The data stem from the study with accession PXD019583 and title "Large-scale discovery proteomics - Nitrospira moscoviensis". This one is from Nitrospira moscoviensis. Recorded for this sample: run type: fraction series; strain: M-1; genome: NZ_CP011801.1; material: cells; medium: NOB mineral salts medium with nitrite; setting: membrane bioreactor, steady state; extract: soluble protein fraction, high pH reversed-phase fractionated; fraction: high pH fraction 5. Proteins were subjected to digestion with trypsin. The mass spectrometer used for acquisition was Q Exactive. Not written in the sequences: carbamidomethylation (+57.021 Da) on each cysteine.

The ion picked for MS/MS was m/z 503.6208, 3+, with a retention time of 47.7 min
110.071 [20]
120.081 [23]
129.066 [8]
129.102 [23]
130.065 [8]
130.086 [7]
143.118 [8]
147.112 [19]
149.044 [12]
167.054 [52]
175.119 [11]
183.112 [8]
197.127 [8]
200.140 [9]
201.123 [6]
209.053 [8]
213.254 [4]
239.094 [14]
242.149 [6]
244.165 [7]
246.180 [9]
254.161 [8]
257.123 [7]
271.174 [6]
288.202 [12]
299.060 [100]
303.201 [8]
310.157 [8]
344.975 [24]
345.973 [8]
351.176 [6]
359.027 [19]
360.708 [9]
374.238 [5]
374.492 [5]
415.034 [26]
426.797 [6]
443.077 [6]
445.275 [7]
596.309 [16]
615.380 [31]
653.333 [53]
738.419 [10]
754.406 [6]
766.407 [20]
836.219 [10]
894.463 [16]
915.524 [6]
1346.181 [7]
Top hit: RPNIDGLQLGAAGVK (confident)
Modifications: none | Bond coverage: 9 of 14 | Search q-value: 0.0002 | Protein's organism: Nitrospira moscoviensis
Fragment matches:
mz,ion
147.11,y1
246.18,y2
303.20,y3
374.24,y4
445.28,y5
615.38,y7
254.16,b2
596.31,b5
653.33,b6
129.10,y1-H2O
130.09,y1-NH3
351.18,b3-NH3
242.15,int(LGA)
257.12,int(GAAG)